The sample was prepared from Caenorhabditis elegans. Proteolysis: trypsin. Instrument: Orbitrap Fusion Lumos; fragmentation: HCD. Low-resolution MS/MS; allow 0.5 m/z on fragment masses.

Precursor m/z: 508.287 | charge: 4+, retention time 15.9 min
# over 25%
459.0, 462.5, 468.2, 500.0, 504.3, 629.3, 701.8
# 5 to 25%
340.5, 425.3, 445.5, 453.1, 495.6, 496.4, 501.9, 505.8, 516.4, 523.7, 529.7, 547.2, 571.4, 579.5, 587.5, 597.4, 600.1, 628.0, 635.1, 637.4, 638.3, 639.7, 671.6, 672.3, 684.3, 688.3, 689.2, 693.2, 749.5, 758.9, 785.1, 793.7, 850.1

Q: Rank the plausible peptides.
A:
  QLREQPHREVQLALNAK - high, 99%

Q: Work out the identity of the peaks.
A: y4 or b7^2+ = 445.5; b11^3+ = 468.2; b12^3+ = 505.8; y5 = 516.4; y10^2+ = 571.4; y6 = 629.3; y16^3+ = 635.1; b10^2+ or b5-H2O = 637.4; y12^2+ = 688.3; b11^2+ = 701.8; b13^2+ = 793.7; b14^2+ = 850.1

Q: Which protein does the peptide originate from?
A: Vitellogenin-3 (vit-3, Q9N4J2), residues 1142 to 1158 (not unique: other genes encoding it, 1).

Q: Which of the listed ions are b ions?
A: b11, b12, b13 and b14.